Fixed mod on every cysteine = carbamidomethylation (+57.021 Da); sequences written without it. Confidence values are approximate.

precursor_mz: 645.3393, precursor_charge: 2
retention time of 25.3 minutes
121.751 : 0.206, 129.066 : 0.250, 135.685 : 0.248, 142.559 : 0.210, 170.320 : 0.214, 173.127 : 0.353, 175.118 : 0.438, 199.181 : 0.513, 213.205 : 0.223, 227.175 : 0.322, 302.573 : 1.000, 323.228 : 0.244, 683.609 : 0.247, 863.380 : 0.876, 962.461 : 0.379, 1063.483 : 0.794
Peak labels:
y8	863.380
y10	1063.483
a2	199.181
y1	175.118
y9	962.461
b2	227.175
Call: ILTVGEQGTESR, 0.90
Mods: none | Formula: C53H92N16O21 | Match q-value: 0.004 | Source protein: Nephrocystin 3-like N-terminal domain-containing protein (ASPBRDRAFT_666857, A0A1L9U2R5) | Location: 904-915 | Species: Aspergillus brasiliensis | Precursor neutral mass: 1288.664 Da | Stretches of unproven order: G5-S11

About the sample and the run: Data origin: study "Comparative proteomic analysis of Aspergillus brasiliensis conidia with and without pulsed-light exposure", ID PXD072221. Taxon: Aspergillus brasiliensis CBS 101740. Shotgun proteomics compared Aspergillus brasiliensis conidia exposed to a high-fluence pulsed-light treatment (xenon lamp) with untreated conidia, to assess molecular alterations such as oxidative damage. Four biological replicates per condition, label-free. The sample: strain: CBS 101740; material: conidia; treatment: untreated control; dose: 0 J/cm2. Digestion of the proteins employed trypsin. Measured on Q Exactive HF.